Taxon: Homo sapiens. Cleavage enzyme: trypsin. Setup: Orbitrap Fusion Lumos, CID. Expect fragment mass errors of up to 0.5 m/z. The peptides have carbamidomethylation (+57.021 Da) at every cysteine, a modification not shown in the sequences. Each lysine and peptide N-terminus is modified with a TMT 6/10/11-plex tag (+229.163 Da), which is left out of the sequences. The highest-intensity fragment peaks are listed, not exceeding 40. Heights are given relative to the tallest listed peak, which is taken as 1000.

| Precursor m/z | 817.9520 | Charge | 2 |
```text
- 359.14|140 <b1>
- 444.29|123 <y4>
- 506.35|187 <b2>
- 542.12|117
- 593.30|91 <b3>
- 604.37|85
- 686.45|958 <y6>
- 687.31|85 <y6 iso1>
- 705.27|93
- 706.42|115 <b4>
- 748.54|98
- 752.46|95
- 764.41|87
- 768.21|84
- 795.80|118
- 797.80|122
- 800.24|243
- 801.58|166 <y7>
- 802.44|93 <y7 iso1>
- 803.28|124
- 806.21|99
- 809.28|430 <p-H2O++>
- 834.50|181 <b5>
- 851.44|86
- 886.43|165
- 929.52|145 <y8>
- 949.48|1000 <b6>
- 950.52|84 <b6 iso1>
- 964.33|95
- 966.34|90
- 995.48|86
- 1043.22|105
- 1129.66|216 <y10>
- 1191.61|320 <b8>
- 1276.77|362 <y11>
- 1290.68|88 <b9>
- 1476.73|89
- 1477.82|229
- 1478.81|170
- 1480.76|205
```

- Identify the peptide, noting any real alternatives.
  1) EFSLQDIEVLGR (99%)

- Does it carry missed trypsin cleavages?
  Count: 0.

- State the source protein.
  Granule associated Rac and RHOG effector protein 1 (GARRE1, O15063), residues 158 to 169.

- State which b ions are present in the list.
  b1, b2, b3, b4, b5, b6, b8 and b9.